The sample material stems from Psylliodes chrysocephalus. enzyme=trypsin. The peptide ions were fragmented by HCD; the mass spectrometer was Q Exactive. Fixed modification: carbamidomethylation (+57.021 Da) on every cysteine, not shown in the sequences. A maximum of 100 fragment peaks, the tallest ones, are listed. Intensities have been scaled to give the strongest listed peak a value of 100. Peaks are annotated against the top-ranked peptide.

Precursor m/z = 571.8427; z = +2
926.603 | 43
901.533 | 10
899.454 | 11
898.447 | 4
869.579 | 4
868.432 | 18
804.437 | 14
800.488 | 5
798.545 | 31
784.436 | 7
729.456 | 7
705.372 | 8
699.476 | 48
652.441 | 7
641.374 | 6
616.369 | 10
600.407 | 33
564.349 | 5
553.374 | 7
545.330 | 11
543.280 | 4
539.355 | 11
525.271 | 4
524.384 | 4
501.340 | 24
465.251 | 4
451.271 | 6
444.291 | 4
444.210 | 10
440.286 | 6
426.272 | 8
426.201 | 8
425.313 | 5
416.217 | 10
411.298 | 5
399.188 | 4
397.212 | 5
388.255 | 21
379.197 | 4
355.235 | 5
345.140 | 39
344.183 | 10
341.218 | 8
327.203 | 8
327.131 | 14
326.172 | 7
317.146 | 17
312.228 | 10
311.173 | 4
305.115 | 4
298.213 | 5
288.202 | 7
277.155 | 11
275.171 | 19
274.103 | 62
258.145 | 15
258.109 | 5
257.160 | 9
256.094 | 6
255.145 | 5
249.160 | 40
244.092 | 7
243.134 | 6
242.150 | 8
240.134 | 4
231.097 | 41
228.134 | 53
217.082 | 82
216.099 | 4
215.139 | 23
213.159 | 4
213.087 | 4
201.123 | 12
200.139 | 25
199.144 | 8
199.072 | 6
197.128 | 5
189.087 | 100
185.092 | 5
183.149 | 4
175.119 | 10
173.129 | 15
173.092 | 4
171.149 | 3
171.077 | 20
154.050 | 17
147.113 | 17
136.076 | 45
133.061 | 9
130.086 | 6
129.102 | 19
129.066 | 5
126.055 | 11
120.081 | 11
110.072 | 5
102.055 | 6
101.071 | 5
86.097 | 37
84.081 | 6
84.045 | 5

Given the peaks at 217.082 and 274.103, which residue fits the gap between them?
They sit 57.021 apart, and that matches glycine (G) (residue mass 57.021).

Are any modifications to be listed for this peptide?
No modifications to list.

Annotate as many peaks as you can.
y1 147.113 | y2 275.171 | y3 388.255 | y4 501.340 | y5 600.407 | y6 699.476 | y7 798.545 | y8 869.579 | y9 926.603 | b2 217.082 | b3 274.103 | b4 345.140 | b5 444.210 | b6 543.280 | y1-H2O 129.102 | y1-NH3 130.086 | y2-H2O 257.160 | y2-NH3 258.145 | b2-H2O 199.072 | b3-H2O 256.094 | b4-H2O 327.131 | b5-H2O 426.201 | b6-H2O 525.271 | a2 189.087 | a4 317.146 | a5 416.217 | int. GA 129.066 | int. VV-CO 171.149 | int. VV 199.144 | int. VL 213.159 | int. GAV 228.134 | int. LQ 242.150 | int. EGA 258.109 | int. VVV 298.213 | int. VVL 312.228 | int. GAVV 327.203 | int. LLQ 355.235 | int. VVVL 411.298 | int. VVLL 425.313 | imm. E-H2O 84.045 | imm. K-NH3 84.081 | imm. L/I 86.097 | imm. Q 101.071 | imm. E 102.055

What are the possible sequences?
SEGAVVVLLQK
Assignment confidence: 99%

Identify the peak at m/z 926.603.
The identity of the m/z 926.603 peak is y9: the last 9 residues (GAVVVLLQK), charge 1+.

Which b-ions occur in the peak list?
b2, b3, b4, b5 and b6.

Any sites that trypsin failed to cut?
Count: 0.

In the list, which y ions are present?
y1, y2, y3, y4, y5, y6, y7, y8 and y9.